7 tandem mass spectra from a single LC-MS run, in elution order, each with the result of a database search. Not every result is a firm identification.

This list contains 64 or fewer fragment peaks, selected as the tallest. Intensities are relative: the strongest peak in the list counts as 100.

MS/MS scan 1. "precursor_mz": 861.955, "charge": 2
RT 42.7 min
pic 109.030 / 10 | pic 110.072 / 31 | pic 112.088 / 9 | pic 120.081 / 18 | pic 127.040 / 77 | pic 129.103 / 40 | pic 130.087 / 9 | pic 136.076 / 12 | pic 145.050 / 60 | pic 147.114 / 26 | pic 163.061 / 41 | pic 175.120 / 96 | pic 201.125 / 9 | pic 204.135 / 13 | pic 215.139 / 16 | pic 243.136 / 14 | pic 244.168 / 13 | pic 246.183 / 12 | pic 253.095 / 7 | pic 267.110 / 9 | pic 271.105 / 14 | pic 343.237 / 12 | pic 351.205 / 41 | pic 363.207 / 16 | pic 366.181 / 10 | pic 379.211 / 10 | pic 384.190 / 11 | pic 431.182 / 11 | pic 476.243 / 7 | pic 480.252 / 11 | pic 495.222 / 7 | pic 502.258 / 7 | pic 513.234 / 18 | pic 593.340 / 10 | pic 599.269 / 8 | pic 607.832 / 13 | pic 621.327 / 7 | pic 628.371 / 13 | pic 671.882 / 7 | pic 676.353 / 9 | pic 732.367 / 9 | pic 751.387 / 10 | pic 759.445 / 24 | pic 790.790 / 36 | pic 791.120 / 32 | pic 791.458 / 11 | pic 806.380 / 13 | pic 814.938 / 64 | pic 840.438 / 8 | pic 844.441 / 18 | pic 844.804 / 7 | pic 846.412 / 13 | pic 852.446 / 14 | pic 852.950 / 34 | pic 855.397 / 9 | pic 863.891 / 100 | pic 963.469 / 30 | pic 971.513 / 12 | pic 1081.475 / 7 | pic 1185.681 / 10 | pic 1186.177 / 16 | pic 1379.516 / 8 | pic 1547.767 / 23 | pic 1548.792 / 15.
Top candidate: LQHESRPDAIATLDR isolated at M+1 (prob. 0.70); alternatively something else (prob. 0.30)
Neutral mass: 1721.895 Da (M+1 peak)
What each peak is: Imm-H 110.072; Imm-R-NH3 112.088; y1 175.120; b3 379.211; y11++ 607.832; y13-NH3++ 732.367; b6 751.387; y7 759.445; precursor-H2O++ 852.446; precursor-NH3++ 852.950; b8 963.469; y9 971.513

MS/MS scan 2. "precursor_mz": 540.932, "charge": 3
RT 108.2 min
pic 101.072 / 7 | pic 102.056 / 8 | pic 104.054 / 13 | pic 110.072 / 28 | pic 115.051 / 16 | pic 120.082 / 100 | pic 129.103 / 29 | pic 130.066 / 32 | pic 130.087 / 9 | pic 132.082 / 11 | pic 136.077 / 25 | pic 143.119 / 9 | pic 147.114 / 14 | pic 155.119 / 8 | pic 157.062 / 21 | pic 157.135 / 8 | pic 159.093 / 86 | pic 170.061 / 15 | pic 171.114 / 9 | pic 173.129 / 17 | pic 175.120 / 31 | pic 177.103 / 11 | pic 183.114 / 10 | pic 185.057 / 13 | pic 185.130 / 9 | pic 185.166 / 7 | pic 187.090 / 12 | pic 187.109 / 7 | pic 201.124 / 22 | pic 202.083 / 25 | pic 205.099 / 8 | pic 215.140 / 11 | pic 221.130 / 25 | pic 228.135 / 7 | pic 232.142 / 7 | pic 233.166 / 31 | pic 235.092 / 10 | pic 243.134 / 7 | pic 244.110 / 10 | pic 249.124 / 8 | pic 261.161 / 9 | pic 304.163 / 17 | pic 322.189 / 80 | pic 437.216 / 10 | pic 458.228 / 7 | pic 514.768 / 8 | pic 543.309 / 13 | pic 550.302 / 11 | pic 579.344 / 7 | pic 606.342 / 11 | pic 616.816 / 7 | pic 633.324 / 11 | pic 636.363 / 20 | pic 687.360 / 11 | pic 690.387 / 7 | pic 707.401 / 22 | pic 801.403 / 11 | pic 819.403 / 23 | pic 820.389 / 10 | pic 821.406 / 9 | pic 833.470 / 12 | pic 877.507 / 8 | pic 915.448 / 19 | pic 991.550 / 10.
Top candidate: SNWGFINNHLDFR isolated at M+1 (prob. 0.99)
Chemical formula: C74H102N22O20; Bonds covered: 10 of 12; Neutral mass: 1619.774 Da (M+1 peak)
What each peak is: Imm-H 110.072; Imm-F 120.082; Imm-W 159.093; y1 175.120; internal GF-CO 177.103; b2-NH3 185.057; b2 202.083; internal GF 205.099; internal IN 228.135; internal FI-CO 233.166; internal WG 244.110; internal FI 261.161; y2 322.189; y3 437.216; y7++ 458.228; y8++ 514.768; y4 550.302; y10++ 616.816; y5 687.360; y6 801.403; y7 915.448

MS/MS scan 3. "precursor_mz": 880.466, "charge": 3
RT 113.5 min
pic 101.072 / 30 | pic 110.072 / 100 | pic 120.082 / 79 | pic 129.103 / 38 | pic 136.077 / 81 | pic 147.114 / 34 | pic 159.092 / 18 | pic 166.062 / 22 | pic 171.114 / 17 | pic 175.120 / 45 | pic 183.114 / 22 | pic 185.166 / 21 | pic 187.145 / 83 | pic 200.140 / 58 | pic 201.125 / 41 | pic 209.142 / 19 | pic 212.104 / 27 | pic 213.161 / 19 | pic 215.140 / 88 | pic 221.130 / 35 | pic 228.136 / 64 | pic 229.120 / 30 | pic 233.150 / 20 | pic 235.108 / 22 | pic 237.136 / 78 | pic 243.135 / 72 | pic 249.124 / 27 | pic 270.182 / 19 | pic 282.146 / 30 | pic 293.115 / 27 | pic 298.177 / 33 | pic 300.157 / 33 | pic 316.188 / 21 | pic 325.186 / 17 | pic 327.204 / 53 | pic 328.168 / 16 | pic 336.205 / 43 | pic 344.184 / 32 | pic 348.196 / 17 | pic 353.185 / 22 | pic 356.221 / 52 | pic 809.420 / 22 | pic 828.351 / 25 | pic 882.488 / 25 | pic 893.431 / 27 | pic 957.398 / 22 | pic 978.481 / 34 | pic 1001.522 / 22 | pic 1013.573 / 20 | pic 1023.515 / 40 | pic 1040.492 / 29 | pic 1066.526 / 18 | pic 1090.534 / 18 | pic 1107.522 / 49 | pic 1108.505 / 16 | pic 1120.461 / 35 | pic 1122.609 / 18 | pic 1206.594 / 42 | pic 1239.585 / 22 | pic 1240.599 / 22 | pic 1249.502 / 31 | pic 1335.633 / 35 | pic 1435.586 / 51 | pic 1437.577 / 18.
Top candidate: VLGVHMLINDGQTHVVDSSELAFR isolated at M+2 (prob. 0.65); alternatively something else (prob. 0.35)
Neutral mass: 2638.376 Da (M+2 peak)
What each peak is: Imm-Q 101.072; Imm-H 110.072; Imm-F 120.082; y1 175.120; a2 185.166; b2 213.161; b3 270.182; y6-NH3++ 353.185; y7 809.420; y9 1023.515; b20++ 1066.526

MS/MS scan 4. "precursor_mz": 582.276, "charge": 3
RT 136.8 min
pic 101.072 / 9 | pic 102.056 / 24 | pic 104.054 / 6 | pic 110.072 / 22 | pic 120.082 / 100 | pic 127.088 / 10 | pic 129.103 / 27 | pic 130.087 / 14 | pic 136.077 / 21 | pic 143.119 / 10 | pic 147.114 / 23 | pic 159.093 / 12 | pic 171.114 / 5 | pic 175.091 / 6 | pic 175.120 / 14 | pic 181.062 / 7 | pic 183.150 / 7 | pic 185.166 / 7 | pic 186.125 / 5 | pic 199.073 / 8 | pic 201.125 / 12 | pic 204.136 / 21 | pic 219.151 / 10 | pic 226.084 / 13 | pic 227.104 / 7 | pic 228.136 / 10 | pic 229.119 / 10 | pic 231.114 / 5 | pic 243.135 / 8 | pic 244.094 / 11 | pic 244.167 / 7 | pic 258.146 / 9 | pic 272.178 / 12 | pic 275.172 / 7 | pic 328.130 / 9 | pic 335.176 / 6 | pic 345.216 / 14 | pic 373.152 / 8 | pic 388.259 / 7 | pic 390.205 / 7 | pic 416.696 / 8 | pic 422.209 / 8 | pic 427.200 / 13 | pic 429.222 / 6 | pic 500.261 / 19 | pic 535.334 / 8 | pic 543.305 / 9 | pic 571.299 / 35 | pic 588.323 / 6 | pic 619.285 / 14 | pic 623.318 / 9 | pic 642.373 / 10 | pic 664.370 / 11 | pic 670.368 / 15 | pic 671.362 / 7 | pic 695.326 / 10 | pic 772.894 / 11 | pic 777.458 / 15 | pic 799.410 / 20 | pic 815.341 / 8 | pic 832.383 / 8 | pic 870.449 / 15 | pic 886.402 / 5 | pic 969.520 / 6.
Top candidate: ENFVQFFHC(cam)ISMGK isolated at M+1 (prob. 0.99)
Chemical formula: C79H114N20O21S2; Bonds covered: 7 of 13; Neutral mass: 1743.806 Da (M+1 peak)
What each peak is: Imm-Q 101.072; a1 102.056; Imm-M 104.054; Imm-H 110.072; Imm-F 120.082; y1-H2O 129.103; y1-NH3 130.087; y1 147.114; y2-H2O 186.125; y2 204.136; b2-H2O 226.084; b2 244.094; y3 335.176; b3-H2O 373.152; y7++ 416.696; y4 422.209; y10-NH3++ 619.285; y6 695.326; y7 832.383

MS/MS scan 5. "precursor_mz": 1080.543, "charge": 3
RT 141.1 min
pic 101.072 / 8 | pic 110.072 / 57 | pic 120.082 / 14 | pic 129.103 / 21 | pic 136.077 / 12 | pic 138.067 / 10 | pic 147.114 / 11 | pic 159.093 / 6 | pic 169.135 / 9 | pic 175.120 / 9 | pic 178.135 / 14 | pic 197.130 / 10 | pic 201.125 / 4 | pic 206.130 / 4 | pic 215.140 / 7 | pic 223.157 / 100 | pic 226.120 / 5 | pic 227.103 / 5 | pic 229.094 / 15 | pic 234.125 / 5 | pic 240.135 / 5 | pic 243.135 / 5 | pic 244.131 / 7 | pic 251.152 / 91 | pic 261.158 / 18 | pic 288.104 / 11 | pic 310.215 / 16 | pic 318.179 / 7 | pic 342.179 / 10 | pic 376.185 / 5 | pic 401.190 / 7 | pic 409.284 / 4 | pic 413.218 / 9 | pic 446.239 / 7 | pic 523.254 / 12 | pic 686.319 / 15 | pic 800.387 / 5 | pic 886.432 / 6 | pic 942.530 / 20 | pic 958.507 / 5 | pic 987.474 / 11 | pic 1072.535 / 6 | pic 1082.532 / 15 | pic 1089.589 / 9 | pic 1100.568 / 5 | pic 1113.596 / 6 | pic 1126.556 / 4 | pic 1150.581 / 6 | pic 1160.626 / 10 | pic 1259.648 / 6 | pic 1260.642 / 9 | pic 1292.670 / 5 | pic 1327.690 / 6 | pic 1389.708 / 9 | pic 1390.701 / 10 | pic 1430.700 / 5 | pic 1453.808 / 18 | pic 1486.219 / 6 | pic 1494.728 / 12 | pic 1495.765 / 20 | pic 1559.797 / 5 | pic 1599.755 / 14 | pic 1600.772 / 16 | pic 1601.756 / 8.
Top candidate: HLPVLVFNADKEFEPEDSAITSIYFDNK isolated at M+1 (prob. 0.90)
Chemical formula: C149H220N34O47; Bonds covered: 10 of 27; Neutral mass: 3238.607 Da (M+1 peak)
What each peak is: Imm-H 110.072; Imm-F 120.082; y1-H2O 129.103; Imm-Y 136.077; y1 147.114; internal PV-CO 169.135; internal PV 197.130; internal SI 201.125; internal IT 215.140; a2 223.157; internal EP 227.103; y2-NH3 244.131; b2 251.152; y2 261.158; internal LPV 310.215; y3 376.185; internal PVLV 409.284; y4 523.254; y5 686.319; y14++ 800.387; y7 886.432; y8 987.474; b10-NH3 1089.589; y9 1100.568; b20++ 1126.556; y26-NH3++ 1486.219; y26++ 1494.728; y14 1599.755

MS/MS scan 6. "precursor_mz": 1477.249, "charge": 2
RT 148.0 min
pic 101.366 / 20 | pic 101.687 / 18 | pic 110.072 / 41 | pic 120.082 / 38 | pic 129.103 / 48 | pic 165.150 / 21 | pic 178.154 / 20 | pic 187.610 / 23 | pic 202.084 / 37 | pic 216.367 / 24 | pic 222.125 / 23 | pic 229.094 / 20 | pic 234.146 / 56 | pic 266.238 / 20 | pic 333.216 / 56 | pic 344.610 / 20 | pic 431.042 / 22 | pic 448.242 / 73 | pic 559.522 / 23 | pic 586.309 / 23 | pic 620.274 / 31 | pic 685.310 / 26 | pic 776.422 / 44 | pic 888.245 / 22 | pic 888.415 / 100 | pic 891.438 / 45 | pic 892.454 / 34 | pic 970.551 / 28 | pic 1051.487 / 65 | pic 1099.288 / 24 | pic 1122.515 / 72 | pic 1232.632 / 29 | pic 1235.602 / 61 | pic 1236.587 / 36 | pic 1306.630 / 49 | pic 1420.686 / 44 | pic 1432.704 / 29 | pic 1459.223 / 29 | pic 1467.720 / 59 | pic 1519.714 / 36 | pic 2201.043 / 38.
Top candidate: NSFSTTLHYALANVSLNNIDNTIDVSK isolated at M+2 (prob. 0.95)
Chemical formula: C128H203N35O45; Bonds covered: 14 of 26; Neutral mass: 2952.483 Da (M+2 peak)
What each peak is: Imm-H 110.072; Imm-F 120.082; y1-H2O 129.103; b2 202.084; internal NN 229.094; y2 234.146; y3 333.216; y4 448.242; b6-H2O 620.274; y7 776.422; b8 888.415; y8 891.438; b9 1051.487; b10 1122.515; y11 1232.632; b11 1235.602; b12 1306.630; b13 1420.686; y13 1432.704; precursor-NH3++ 1467.720

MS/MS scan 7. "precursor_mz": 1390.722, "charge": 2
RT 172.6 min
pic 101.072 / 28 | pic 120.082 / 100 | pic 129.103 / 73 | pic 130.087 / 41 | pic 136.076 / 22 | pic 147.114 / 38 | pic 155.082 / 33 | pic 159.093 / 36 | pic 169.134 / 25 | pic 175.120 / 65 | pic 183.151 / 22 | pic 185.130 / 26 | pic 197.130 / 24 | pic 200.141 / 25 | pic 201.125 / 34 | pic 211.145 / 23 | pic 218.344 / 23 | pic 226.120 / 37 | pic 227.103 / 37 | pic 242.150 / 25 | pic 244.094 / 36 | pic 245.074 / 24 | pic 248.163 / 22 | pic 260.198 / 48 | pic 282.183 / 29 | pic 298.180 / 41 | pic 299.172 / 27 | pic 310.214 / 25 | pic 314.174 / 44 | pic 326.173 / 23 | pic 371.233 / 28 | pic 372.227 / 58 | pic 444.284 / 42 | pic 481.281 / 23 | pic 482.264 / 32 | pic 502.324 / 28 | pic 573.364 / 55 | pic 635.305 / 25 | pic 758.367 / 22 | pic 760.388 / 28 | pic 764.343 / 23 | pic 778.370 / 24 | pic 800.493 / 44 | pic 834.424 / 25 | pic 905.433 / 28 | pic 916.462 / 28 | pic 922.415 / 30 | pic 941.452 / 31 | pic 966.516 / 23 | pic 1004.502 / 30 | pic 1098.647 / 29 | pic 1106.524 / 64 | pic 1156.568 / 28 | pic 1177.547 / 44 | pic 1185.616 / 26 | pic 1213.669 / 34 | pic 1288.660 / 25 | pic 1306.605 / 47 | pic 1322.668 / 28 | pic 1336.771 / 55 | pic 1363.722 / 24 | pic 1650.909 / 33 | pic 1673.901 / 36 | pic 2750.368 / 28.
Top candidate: GFGPEEFDKVAEFIDQAVNIAIELK isolated at M+1 (prob. 0.90)
Chemical formula: C128H195N29O40; Bonds covered: 12 of 24; Neutral mass: 2779.429 Da (M+1 peak)
What each peak is: Imm-Q 101.072; Imm-F 120.082; y1-H2O 129.103; y1-NH3 130.087; y1 147.114; y2 260.198; internal QAV 299.172; internal AIE 314.174; y3-H2O 371.233; y4 502.324; y5 573.364; b7 764.343; y7 800.493; b16++ 905.433; y10 1098.647; b10 1106.524; b11 1177.547; y11 1213.669; b12 1306.605; y15 1673.901

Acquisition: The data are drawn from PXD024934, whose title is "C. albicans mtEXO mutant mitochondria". Material from Candida albicans was analysed. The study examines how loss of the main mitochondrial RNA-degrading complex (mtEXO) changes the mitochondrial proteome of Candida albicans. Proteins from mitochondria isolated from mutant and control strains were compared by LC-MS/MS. Sample details: material: isolated mitochondria; extract: FASP trypsin digest. Proteins were proteolysed with trypsin. MS/MS on LTQ Orbitrap Elite, fragmentation by HCD.